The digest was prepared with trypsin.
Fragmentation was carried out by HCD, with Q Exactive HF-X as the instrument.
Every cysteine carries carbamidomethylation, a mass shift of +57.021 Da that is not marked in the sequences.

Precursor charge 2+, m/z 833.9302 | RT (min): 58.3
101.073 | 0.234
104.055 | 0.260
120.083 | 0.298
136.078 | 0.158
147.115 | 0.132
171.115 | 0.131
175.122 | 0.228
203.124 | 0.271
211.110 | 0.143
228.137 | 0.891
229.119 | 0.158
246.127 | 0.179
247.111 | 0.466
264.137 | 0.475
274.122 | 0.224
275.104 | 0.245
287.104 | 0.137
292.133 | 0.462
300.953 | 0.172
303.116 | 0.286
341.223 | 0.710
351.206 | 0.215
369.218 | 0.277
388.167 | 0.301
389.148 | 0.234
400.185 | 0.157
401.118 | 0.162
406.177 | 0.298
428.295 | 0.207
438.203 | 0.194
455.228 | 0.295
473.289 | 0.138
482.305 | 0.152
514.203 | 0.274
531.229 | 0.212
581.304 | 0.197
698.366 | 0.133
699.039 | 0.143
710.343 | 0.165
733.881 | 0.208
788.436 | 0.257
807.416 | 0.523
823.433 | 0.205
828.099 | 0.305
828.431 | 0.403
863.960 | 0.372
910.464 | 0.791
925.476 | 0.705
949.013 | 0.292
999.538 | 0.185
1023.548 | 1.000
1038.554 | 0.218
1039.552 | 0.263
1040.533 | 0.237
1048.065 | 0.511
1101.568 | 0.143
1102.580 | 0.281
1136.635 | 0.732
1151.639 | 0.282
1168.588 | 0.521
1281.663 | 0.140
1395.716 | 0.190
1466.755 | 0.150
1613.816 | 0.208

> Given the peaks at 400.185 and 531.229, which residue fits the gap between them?
Observed difference: 131.044. Matching residue: methionine (M). Residue mass: 131.040.

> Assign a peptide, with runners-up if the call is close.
{"LDNGMILSLETEGFK": 0.99}

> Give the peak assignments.
y1	147.115
y3	351.206
y5	581.304
y6	710.343
y7	823.433
y8	910.464
y9	1023.548
y10	1136.635
b2	229.119
b4	400.185
b5	531.229
b2-H2O	211.110
b5-NH3	514.203
int(DNG)	287.104
int(NGM)	303.116
imm(M)	104.055
imm(F)	120.083